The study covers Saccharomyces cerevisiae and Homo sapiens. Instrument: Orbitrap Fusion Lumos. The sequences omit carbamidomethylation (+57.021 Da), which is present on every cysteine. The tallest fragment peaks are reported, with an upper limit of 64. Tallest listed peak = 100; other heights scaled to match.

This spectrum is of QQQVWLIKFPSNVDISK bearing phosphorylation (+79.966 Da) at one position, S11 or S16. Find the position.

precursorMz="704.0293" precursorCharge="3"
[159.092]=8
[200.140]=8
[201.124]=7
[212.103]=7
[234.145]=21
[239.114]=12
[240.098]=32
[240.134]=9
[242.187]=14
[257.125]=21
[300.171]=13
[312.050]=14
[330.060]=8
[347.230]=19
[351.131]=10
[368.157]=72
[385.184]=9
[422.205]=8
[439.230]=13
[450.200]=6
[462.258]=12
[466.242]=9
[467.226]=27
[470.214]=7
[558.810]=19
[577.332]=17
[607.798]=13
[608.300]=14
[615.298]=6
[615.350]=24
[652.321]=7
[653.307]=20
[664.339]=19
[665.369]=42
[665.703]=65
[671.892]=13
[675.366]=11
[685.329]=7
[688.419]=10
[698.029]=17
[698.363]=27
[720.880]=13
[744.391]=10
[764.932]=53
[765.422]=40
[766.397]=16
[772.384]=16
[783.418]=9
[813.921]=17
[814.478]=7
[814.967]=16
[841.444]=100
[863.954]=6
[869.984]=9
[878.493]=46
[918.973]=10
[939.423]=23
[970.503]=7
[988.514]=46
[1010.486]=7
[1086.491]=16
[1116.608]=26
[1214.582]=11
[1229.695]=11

Position of the modification: S11. Written out: QQQVWLIKFPS[+79.9663]NVDISK. S11 fits y2 at 234.145, y3 at 347.230 and y4 at 462.258; the alternative, S16, fails to.

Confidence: 99%
Peak labels:
* 159.09 = imm. W
* 201.12 = int. IS
* 234.15 = y2
* 239.11 = b2-H2O
* 240.10 = b2-NH3
* 242.19 = int. IK
* 257.13 = b2
* 300.17 = int. WL
* 347.23 = y3
* 368.16 = b3-NH3
* 385.18 = b3
* 462.26 = y4
* 466.24 = b4-H2O
* 467.23 = b4-NH3
* 470.21 = y8²⁺
* 558.81 = y10-H3PO4²⁺
* 577.33 = b9-H2O²⁺
* 607.80 = y10²⁺
* 608.30 = y10²⁺ M+1
* 615.35 = y11-H3PO4²⁺
* 652.32 = b5-H2O
* 653.31 = b5-NH3
* 664.34 = y11²⁺
* 671.89 = y12-H3PO4²⁺
* 675.37 = y6
* 698.03 = precursor-H2O³⁺
* 698.36 = precursor-NH3³⁺
* 720.88 = y12²⁺
* 744.39 = y7-H3PO4
* 764.93 = y13-H3PO4²⁺
* 765.42 = y13-H3PO4²⁺ M+1
* 766.40 = b6-NH3
* 783.42 = b6
* 813.92 = y13²⁺
* 841.44 = y8-H3PO4
* 878.49 = b7-H2O
* 918.97 = y15-NH3²⁺
* 939.42 = y8
* 988.51 = y9-H3PO4
* 1086.49 = y9
* 1116.61 = y10-H3PO4
* 1214.58 = y10
* 1229.70 = y11-H3PO4